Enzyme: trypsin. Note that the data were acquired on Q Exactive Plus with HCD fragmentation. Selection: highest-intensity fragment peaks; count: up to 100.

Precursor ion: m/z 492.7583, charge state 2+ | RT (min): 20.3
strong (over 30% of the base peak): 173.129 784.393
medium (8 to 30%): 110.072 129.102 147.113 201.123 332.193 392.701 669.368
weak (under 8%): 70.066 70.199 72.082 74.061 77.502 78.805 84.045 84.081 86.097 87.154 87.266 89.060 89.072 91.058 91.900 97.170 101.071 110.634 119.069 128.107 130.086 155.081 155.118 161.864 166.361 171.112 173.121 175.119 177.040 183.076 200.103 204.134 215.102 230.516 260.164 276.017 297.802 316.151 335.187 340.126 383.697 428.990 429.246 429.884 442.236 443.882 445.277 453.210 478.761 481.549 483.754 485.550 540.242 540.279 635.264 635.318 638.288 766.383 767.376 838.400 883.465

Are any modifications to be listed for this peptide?
No, there is none to report.

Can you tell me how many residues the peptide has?
Residues: 9.

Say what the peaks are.
72.082 [imm. V]; 74.061 [a1]; 84.045 [imm. Q-NH3]; 84.081 [imm. K-NH3]; 86.097 [imm. L/I]; 101.071 [imm. Q]; 110.072 [imm. H]; 129.102 [y1-H2O]; 130.086 [y1-NH3]; 147.113 [y1]; 171.112 [internal-LG]; 173.129 [a2]; 201.123 [b2]; 215.102 [internal-VD]; 316.151 [b3]; 332.193 [y3]; 335.187 [y6^2]; 340.126 [internal-DSH]; 383.697 [y7-H2O^2]; 392.701 [y7^2]; 442.236 [y8^2]; 445.277 [y4]; 453.210 [internal-DSHL]; 483.754 [precursor-H2O^2]; 540.242 [b5]; 635.318 [b6-H2O]; 669.368 [y6]; 766.383 [y7-H2O]; 767.376 [y7-NH3]; 784.393 [y7]; 838.400 [b8]; 883.465 [y8]

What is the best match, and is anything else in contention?
TVDSHLGQK, probability 99%

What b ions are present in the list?
b2, b3, b5 and b8.

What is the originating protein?
Dolichyl-diphosphooligosaccharide--protein glycosyltransferase subunit 2 (OstDelta, Q7K110), residues 23 to 31.